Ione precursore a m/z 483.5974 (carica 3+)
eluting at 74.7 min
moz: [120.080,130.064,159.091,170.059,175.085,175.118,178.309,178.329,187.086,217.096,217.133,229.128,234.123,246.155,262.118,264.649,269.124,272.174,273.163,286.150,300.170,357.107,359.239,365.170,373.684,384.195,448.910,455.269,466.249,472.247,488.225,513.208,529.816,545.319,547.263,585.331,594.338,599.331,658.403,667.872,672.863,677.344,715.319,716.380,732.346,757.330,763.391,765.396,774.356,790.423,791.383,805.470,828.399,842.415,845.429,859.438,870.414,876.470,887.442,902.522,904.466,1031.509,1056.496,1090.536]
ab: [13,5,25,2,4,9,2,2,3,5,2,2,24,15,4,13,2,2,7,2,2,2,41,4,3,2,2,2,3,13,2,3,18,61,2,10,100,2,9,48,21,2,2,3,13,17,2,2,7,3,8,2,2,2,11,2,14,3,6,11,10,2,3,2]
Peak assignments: 175.118 y1 +R, 246.155 y2 +A, 359.239 y3 +L, 545.319 y4 +W, 273.163 y4(2+), 658.403 y5 +L, 805.470 y6 +F, 902.522 y7 +P, 529.816 y8(2+) +R, 594.338 y9(2+) +E, 667.872 y10(2+) +F, 262.118 b2 +NF, 547.263 b4 +ER, 791.383 b6 +PF, 904.466 b7 +L, 1090.536 b8 +W, 229.128 y2-17, 264.649 y4-17(2+), 585.331 y9-18(2+), 774.356 b6-17, 887.442 b7-17, 234.123 a2, 763.391 a6, 876.470 a7, 272.174 int(LW-28), 286.150 int(ER), 300.170 int(LW), 120.080 imm. F, 159.091 imm. W
Possible peptides: {"NFERPFLWLAR": "99%"}
Molecular formula: C70H101N19O15; Calculated monoisotopic mass: 1447.7725 Da; Explained intensity: 74%; Backbone bonds with an ion: 10 of 10; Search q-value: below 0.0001; Stretches of unproven order: none

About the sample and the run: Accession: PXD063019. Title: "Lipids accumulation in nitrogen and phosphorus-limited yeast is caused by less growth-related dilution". The study covers Yarrowia lipolytica and Rhodotorula toruloides. Experimental condition: strain: IFO0880; material: cells; method: label-free data-dependent acquisition, Orbitrap Fusion Lumos. The digesting enzyme was trypsin. Which fragmentation method? HCD.